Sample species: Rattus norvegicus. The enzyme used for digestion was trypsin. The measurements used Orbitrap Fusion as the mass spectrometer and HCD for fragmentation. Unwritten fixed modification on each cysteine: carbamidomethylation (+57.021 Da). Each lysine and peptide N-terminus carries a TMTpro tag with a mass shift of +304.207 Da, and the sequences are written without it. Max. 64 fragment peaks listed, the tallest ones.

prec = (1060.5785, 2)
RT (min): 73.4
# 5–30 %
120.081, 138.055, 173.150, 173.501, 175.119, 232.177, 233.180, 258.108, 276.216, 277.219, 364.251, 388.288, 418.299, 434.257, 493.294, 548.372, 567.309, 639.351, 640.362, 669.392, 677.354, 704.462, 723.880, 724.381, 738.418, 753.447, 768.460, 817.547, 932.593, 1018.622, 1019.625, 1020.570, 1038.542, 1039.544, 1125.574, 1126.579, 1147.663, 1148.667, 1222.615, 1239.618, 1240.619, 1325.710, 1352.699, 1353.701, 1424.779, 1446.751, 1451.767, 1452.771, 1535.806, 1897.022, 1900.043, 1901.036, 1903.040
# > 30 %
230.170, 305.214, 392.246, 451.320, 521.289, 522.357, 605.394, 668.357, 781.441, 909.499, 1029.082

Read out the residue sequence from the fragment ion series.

With a charge of 2+, the precursor at m/z 1060.5785 amounts to 2119.142 Da as a neutral molecule.

The y-ion series, read from the C-terminus, with a start of 19.018 (water plus a proton):
y1 451.320: +432.302 = K(+304.21)
y2 522.357: +71.037 = A
y3 669.392: +147.035 = M(+15.99)
y4 768.460: +99.068 = V
Gap from the last y ion to MH+: 1351.69 = a gap (residues unknown)

b ladder from the N-terminus, baseline proton = 1.007:
b1 392.246: +391.239 = S with the terminal +304.21
b2 521.289: +129.043 = E
b3 668.357: +147.068 = F
b4 781.441: +113.084 = L/I
b5 909.499: +128.058 = Q
b6 1038.542: +129.043 = E
b7 1125.574: +87.032 = S
b8 1239.618: +114.044 = N
b9 1352.699: +113.081 = L/I
b10 1451.767: +99.068 = V
How far from the last b ion to MH+ minus water? 650.37 = a gap (residues unknown)

The spectrum is assigned to SEFLQESNLVM[+15.9949]AK, calculated mass 2119.148 Da. The mass differences alone cannot distinguish L from I.

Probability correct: 99%
Peak labels: 120.081 immonium F, 258.108 QE internal, 305.214 intact tag, 364.251 a1, 392.246 b1, 451.320 y1, 493.294 a2, 521.289 b2, 522.357 y2, 605.394 y3-CH4SO, 640.362 a3, 668.357 b3, 669.392 y3, 704.462 y4-CH4SO, 753.447 a4, 768.460 y4, 781.441 b4, 817.547 y5-CH4SO, 909.499 b5, 1018.622 y7-CH4SO, 1038.542 b6, 1039.544 b6 M+1, 1125.574 b7, 1126.579 b7 M+1, 1147.663 y8-CH4SO, 1148.667 y8-CH4SO M+1, 1239.618 b8, 1240.619 b8 M+1, 1352.699 b9, 1451.767 b10